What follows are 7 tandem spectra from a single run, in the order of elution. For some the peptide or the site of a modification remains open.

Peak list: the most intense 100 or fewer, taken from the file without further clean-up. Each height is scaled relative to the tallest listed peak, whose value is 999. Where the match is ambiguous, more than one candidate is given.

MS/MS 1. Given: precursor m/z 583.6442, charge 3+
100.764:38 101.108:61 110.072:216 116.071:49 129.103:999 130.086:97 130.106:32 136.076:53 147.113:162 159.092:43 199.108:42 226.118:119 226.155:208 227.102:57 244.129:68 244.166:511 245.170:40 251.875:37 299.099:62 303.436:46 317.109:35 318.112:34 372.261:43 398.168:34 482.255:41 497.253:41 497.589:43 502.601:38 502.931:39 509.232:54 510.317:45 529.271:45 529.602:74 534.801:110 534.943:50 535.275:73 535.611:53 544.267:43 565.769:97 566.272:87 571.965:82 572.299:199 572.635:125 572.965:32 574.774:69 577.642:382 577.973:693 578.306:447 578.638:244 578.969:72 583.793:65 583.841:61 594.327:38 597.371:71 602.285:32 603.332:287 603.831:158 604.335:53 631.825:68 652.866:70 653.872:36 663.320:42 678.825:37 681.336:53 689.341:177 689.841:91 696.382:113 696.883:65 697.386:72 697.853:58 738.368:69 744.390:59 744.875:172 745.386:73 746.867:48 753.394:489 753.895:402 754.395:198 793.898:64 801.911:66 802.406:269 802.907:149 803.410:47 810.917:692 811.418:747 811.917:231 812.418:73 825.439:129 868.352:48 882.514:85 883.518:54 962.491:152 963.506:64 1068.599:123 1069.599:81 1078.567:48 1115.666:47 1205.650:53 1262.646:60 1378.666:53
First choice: KDNSVHWERPQKPK (almost certain)
Modified residues: none
Elemental formula: C77H121N25O22
Theoretical neutral mass: 1747.9118 Da
Cleavages seen: 11 of 13
Taxon: Homo sapiens
Ions assigned: a1 (101.108) | H immonium (110.072) | y1-H2O (129.103) | y1-NH3 (130.086) | y1-H2O iso1 (130.106) | y1 (147.113) | W immonium (159.092) | b2-H2O (226.118) | y2-H2O (226.155) | b2-NH3 (227.102) | b2 (244.129) | y2 (244.166) | y2 iso1 (245.170) | internal DNS-H2O (299.099) | internal DNS (317.109) | y3 (372.261) | y12+++ (502.601) | y12+++ iso1 (502.931) | internal RPQK (510.317) | y8++ (534.801) | b5 (544.267) | prec-H2O+++ (577.642) | prec-NH3+++ (577.973) | prec-NH3+++ iso1 (578.306) | prec-NH3+++ iso2 (578.638) | prec-NH3+++ iso3 (578.969) | y9-H2O++ (594.327) | y5 (597.371) | y9++ (603.332) | y9++ iso1 (603.831) | y9++ iso2 (604.335) | y10++ (652.866) | b6-H2O (663.320) | b6 (681.336) | b11++ (689.341) | b11++ iso1 (689.841) | y11++ (696.382) | y11++ iso1 (696.883) | y11++ iso2 (697.386) | b12-NH3++ (744.875) | b12++ (753.394) | b12++ iso1 (753.895) | b12++ iso2 (754.395) | b13++ (801.911) | y13-NH3++ (802.406) | y13-NH3++ iso1 (802.907) | y13-NH3++ iso2 (803.410) | y13++ (810.917) | y13++ iso1 (811.418) | y13++ iso2 (811.917) | y13++ iso3 (812.418) | y7 (882.514) | y7 iso1 (883.518) | y8 (1068.599) | y8 iso1 (1069.599) | y9 (1205.650)

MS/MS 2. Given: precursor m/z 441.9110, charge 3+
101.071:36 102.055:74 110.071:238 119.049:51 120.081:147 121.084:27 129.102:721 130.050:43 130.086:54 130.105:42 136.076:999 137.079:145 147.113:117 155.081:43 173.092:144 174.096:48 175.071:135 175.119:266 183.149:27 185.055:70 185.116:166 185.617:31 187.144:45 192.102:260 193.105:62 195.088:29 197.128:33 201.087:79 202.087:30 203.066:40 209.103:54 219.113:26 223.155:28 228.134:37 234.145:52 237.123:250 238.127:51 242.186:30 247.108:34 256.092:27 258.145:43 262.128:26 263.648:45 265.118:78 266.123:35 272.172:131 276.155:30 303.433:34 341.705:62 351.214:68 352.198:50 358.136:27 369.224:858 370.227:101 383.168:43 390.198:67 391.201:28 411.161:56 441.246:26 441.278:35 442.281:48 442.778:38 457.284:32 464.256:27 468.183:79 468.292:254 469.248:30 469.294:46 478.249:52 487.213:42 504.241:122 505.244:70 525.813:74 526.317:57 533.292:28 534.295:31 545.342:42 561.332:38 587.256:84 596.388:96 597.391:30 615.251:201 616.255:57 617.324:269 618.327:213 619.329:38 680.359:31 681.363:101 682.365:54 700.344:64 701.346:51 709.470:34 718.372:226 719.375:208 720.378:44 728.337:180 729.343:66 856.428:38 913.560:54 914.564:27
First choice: DSAHGFLKVPPR (almost certain)
Modified residues: none
Elemental formula: C60H94N18O16
Theoretical neutral mass: 1322.7095 Da
Cleavages seen: 10 of 11
Taxon: Homo sapiens
Ions assigned: H immonium (110.071) | F immonium (120.081) | F immonium iso1 (121.084) | a2 (175.071) | y1 (175.119) | b2-H2O (185.055) | y3++ (185.116) | y3++ iso1 (185.617) | b2 (203.066) | b3-H2O (256.092) | internal AHG (266.123) | y2 (272.172) | y3-H2O (351.214) | y3-NH3 (352.198) | y3 (369.224) | y3 iso1 (370.227) | a4 (383.168) | b4 (411.161) | y8++ (457.284) | b5 (468.183) | y4 (468.292) | b9-H2O++ (469.248) | y4 iso1 (469.294) | b9++ (478.249) | y9++ (525.813) | y9++ iso1 (526.317) | y10++ (561.332) | a6 (587.256) | y5 (596.388) | y5 iso1 (597.391) | b6 (615.251) | b6 iso1 (616.255) | a7 (700.344) | a7 iso1 (701.346) | y6 (709.470) | b7 (728.337) | b7 iso1 (729.343) | b8 (856.428) | y8 (913.560) | y8 iso1 (914.564)

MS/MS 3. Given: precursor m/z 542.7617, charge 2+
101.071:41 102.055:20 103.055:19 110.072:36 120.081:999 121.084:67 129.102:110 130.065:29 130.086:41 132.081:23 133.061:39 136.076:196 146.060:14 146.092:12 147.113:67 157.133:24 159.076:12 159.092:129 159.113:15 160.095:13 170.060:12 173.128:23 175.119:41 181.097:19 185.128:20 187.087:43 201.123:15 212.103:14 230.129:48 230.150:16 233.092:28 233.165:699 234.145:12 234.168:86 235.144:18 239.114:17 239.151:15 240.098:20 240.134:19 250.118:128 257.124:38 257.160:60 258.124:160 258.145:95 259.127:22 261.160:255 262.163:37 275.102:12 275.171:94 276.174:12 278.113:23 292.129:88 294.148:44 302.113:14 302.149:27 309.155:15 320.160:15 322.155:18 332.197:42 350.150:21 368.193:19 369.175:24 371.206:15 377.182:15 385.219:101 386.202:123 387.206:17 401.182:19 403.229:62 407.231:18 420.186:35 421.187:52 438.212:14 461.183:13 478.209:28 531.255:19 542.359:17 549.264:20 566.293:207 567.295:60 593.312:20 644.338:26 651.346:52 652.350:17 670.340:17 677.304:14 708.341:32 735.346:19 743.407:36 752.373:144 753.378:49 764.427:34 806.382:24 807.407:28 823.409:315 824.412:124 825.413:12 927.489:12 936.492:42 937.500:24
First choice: NYVDWIM[Oxidation]K (highly likely)
Modified residues: oxidation on M7
Elemental formula: C50H73N11O14S
Theoretical neutral mass: 1083.5059 Da
Cleavages seen: 6 of 7
Taxon: Homo sapiens
Ions assigned: y1-H2O (129.102) | y1-NH3 (130.086) | Y immonium (136.076) | y1 (147.113) | W immonium (159.092) | W immonium iso1 (160.095) | y2-CH4SO (230.150) | a2 (250.118) | b2 (278.113) | y2 (294.148) | b3 (377.182) | y3 (407.231) | y4 (593.312) | y5-CH4SO (644.338) | y5 (708.341) | y6-CH4SO (743.407) | y6 (807.407)

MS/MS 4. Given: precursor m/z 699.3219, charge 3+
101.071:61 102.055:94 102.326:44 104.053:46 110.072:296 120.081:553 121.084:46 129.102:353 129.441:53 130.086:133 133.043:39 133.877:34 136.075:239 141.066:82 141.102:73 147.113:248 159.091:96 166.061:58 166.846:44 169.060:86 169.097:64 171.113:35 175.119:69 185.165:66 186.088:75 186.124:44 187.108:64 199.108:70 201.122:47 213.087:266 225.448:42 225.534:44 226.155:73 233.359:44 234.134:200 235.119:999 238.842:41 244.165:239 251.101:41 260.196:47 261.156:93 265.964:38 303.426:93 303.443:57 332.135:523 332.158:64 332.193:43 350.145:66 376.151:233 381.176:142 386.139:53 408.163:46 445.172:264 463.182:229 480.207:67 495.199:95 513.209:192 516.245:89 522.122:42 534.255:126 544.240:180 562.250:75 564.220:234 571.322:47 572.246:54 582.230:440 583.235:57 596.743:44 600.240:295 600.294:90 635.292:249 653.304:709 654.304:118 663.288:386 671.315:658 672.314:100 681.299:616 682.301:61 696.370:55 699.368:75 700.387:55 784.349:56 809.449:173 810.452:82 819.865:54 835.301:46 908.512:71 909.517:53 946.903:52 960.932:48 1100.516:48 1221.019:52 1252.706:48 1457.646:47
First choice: not identified

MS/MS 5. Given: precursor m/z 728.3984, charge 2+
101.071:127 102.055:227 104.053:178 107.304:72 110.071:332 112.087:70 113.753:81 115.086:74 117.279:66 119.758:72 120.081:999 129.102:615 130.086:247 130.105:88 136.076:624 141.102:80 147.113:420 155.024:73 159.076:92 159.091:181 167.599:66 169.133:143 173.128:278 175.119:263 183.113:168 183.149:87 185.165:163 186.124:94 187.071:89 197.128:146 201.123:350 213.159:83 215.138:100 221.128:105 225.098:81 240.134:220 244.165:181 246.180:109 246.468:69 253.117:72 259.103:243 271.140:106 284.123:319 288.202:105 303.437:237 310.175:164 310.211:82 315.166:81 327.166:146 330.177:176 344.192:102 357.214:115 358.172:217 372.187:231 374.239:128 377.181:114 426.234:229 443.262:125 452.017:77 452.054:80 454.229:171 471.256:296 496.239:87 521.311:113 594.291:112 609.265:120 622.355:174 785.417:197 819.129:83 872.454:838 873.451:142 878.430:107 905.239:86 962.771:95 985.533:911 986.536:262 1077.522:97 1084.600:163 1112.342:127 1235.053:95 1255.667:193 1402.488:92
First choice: LSGNVLSYTFQVK (almost certain)
Modified residues: none
Elemental formula: C67H106N16O20
Theoretical neutral mass: 1454.7769 Da
Cleavages seen: 10 of 12
Taxon: Homo sapiens
Ions assigned: Q immonium (101.071) | F immonium (120.081) | y1-H2O (129.102) | y1-NH3 (130.086) | y1-H2O iso1 (130.105) | Y immonium (136.076) | y1 (147.113) | a2 (173.128) | b2-H2O (183.113) | internal VL-CO (185.165) | b2 (201.123) | internal VL (213.159) | b3-H2O (240.134) | y2 (246.180) | internal SGN (259.103) | internal GNV (271.140) | a4 (344.192) | y3-NH3 (357.214) | internal SGNV (358.172) | b4 (372.187) | y3 (374.239) | internal TFQ (377.181) | a5 (443.262) | b5-NH3 (454.229) | b5 (471.256) | y4 (521.311) | y5 (622.355) | y6 (785.417) | y7 (872.454) | y7 iso1 (873.451) | y8 (985.533) | y8 iso1 (986.536) | y9 (1084.600) | y11 (1255.667)

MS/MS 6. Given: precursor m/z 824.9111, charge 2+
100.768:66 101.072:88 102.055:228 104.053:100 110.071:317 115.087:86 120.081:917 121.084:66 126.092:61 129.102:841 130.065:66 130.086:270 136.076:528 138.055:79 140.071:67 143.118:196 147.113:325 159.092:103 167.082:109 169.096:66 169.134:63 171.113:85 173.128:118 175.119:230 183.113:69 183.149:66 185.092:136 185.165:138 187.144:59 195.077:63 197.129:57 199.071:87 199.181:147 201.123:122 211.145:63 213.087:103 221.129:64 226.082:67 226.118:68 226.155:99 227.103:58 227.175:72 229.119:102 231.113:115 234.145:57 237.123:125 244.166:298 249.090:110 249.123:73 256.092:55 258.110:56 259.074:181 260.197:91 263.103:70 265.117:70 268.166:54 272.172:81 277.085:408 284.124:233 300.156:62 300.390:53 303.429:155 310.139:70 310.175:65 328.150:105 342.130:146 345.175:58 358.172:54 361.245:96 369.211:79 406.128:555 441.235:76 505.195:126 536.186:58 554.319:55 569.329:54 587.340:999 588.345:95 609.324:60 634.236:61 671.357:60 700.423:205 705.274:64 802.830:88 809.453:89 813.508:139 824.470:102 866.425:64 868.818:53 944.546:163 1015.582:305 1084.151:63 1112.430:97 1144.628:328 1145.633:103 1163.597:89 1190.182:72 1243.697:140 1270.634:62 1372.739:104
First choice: M[Oxidation]EEVEAMLLPETLK (almost certain)
Modified residues: oxidation on M1
Elemental formula: C71H121N15O25S2
Theoretical neutral mass: 1647.8099 Da
Cleavages seen: 11 of 13
Taxon: Homo sapiens
Ions assigned: E immonium (102.055) | M immonium (104.053) | y1-H2O (129.102) | y1-NH3 (130.086) | y1 (147.113) | b2-CH4SO (213.087) | a2 (249.090) | b2-H2O (259.074) | y2 (260.197) | b2 (277.085) | internal VEA (300.156) | internal PET-H2O (310.139) | internal PET (328.150) | b3-CH4SO (342.130) | y3 (361.245) | b3 (406.128) | internal LPET (441.235) | b4 (505.195) | y5-H2O (569.329) | y5 (587.340) | y5 iso1 (588.345) | b5 (634.236) | y6 (700.423) | b6 (705.274) | y7 (813.508) | y8 (944.546) | y9 (1015.582) | y10 (1144.628) | y10 iso1 (1145.633) | y11 (1243.697) | y12 (1372.739)

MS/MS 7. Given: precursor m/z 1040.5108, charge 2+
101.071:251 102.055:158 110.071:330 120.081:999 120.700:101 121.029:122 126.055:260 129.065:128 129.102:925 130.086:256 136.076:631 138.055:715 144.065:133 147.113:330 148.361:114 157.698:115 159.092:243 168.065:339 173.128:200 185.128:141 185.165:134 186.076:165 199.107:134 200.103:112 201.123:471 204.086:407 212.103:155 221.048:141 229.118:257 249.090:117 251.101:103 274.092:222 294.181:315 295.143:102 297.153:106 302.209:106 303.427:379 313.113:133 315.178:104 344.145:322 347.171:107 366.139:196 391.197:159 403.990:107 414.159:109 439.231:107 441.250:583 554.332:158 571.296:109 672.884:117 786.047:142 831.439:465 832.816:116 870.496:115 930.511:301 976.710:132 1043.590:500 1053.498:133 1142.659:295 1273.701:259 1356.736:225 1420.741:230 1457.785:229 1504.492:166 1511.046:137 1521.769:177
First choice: DLDSQTM[Oxidation]MVLVNYIFFK (almost certain)
Modified residues: oxidation on M7
Elemental formula: C95H146N20O28S2
Theoretical neutral mass: 2079.0057 Da
Cleavages seen: 13 of 16
Taxon: Homo sapiens
Ions assigned: Q immonium (101.071) | F immonium (120.081) | y1-H2O (129.102) | y1-NH3 (130.086) | Y immonium (136.076) | y1 (147.113) | a2 (201.123) | b2 (229.118) | internal TM[Oxidation] (249.090) | y2 (294.181) | internal FF (295.143) | b3 (344.145) | internal NYI (391.197) | y3 (441.250) | y4 (554.332) | y6 (831.439) | y7 (930.511) | y8 (1043.590) | y9 (1142.659) | y10 (1273.701) | y11-CH4SO (1356.736) | y11 (1420.741) | y12-CH4SO (1457.785) | y12 (1521.769)

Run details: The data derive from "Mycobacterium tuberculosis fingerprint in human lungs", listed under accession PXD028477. Species listed for the study: Homo sapiens and Mycobacterium tuberculosis H37Rv. Proof-of-concept study testing whether pulmonary tuberculosis can be diagnosed from exhaled breath condensate (EBC) by detecting Mycobacterium tuberculosis lipids, lipoarabinomannan and proteins. Label-free proteomics compared individual EBCs from smear-positive adult TB patients and culture- or smear-positive children with healthy adults, healthy children and adults with bacterial pneumonia, and followed some children during anti-TB treatment. The protease used was trypsin. The instrument used was Q Exactive HF-X.